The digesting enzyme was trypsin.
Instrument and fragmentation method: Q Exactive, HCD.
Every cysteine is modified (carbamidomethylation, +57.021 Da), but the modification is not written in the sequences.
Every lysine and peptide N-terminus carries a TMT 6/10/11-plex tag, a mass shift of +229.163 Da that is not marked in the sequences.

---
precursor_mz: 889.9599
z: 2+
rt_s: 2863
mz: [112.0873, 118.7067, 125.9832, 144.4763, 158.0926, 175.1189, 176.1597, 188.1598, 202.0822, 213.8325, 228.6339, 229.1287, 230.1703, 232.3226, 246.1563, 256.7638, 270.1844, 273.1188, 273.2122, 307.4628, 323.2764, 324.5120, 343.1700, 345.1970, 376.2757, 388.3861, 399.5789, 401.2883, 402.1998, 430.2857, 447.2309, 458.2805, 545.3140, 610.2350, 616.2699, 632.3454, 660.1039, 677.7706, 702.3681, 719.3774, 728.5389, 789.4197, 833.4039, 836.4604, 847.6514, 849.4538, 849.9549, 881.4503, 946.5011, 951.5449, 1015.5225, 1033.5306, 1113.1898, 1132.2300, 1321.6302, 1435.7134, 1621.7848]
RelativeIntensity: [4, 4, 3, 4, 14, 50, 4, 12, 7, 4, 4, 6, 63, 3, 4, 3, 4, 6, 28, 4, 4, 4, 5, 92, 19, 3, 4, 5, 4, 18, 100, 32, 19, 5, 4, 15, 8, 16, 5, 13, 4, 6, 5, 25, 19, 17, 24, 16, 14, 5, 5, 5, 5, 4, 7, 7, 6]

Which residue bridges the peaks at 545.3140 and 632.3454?
The interval measures 87.0314 and matches serine (S), residue mass 87.0320.

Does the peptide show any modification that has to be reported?
Negative.

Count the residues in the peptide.
It contains 15 residues.

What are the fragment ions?
112.0873 -> Imm-R-NH3; 158.0926 -> y1-NH3+; 175.1189 -> y1+; 202.0822 -> NS internal; 229.1287 -> y2-NH3+; 230.1703 -> tag ion; 246.1563 -> y2+; 273.1188 -> SNA internal; 343.1700 -> y3-NH3+; 345.1970 -> b1+; 402.1998 -> SSLN internal; 430.2857 -> a2+; 447.2309 -> y4+; 458.2805 -> b2+; 545.3140 -> b3+; 616.2699 -> y6-NH3+; 632.3454 -> b4+; 719.3774 -> b5+; 833.4039 -> y8+; 881.4503 -> parent-NH3++; 946.5011 -> b7+; 1015.5225 -> b8-H2O+; 1033.5306 -> b8+; 1321.6302 -> y13+

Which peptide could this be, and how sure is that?
1) DISSSLNSLADSNAR: 99%

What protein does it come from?
Metastasis-associated protein MTA2 (Mta2, Q9R190), residues 50 to 64.

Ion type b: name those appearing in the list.
b1, b2, b3, b4, b5, b7 and b8.